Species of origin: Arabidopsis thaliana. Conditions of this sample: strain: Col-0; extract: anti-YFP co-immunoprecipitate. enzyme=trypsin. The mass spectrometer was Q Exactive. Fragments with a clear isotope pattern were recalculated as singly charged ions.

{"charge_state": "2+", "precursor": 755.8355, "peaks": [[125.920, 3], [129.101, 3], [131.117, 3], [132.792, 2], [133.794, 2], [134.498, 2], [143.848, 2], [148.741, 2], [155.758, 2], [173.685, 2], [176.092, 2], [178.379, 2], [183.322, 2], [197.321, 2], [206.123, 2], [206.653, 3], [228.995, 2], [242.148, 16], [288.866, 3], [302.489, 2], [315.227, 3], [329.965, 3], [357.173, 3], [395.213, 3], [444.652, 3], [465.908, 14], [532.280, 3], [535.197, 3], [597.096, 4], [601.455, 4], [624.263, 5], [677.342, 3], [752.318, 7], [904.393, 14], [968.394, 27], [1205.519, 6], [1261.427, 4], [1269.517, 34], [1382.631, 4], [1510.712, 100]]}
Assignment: LQDSVSEQSNM[Oxidation]EK
Reliability: 90%
Close rivals: none in contention
Chemical formula: C59H99N17O27S; Error: -3.5 ppm; Bond coverage: 5 of 12; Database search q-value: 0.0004; Residues whose order the peaks leave open: L1-Q2, S4-V5, S6-E7, S9-K13
Fragment matches: y1-H2O = 129.101, b2 = 242.148, b3 = 357.173, y5 = 624.263, y6 = 752.318, y8-CH4SO = 904.393, y8 = 968.394, y11-CH4SO = 1205.519, y11 = 1269.517